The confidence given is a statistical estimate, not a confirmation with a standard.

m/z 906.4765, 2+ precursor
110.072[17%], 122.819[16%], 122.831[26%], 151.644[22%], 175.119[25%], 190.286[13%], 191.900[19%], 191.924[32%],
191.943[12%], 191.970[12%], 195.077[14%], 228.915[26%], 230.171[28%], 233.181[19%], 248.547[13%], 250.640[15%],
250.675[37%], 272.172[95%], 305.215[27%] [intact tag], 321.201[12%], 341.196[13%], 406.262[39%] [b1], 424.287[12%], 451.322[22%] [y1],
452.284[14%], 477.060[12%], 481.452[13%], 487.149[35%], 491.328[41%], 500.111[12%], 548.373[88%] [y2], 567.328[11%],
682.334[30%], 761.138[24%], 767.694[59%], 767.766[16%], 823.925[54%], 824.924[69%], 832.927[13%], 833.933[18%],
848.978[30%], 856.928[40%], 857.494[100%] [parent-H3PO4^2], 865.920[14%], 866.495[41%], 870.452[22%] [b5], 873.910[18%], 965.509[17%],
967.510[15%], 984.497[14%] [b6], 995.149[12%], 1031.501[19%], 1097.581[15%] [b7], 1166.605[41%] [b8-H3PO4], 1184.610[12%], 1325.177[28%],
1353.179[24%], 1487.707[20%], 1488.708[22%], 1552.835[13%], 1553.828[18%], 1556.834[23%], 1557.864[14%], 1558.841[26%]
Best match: [TMTpro]-TTFSENLS[Phospho]PK[TMTpro], 99%
Molecular formula: C65[13C]14H129N14[15N]4O27P; Intensity explained: 22%; Cleavages seen: 6 of 9; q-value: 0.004; Organism: Mus musculus; Precursor neutral mass: 1810.938 Da

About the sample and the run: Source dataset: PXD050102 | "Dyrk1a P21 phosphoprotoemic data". Species of origin: Mus musculus. Sample details: material: whole brain; time: postnatal day 21; extract: phosphopeptide immunoaffinity enrichment. The digestion used trypsin. Fragmentation by HCD; spectra measured on Orbitrap Fusion.